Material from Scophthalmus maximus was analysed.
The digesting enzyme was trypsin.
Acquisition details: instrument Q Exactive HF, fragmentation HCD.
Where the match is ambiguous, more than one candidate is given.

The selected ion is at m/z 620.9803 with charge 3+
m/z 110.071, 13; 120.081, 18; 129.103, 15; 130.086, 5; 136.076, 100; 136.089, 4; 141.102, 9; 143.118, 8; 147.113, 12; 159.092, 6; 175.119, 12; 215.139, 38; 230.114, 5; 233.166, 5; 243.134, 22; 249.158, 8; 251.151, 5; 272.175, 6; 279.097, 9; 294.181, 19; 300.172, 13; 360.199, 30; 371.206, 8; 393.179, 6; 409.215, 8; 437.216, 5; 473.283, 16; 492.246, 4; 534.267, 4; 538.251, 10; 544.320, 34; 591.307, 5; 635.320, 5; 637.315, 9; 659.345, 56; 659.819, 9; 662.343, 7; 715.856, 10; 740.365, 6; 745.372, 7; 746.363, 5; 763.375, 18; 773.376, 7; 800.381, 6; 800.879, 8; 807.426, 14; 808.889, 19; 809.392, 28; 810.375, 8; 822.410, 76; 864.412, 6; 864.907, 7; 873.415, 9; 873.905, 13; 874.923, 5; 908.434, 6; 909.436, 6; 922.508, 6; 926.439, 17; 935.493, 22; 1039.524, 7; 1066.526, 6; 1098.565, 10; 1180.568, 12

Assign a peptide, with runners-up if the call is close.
{"LWAYTQYLYDALGQR": "firm, 99%"}

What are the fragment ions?
136.076 Y immonium, 159.092 W immonium, 175.119 y1, 230.114 int(TQ), 272.175 a2, 279.097 int(YD), 300.172 b2, 360.199 y3, 371.206 b3, 393.179 int(YTQ), 473.283 y4, 534.267 b4, 544.320 y5, 635.320 b5, 659.345 y6, 745.372 b6-H2O, 763.375 b6, 822.410 y7, 908.434 b7-H2O, 909.436 b7-H2O iso1, 926.439 b7, 935.493 y8, 1039.524 b8, 1098.565 y9
Likely interfering peptide: LEADLHNMQGLVEDFK (3+, m/z 620.31): 147.113 y1, 243.134 b2, 294.181 y2, 538.251 y4, 637.315 y5, 807.426 y7, 1066.526 y9, 1180.568 y10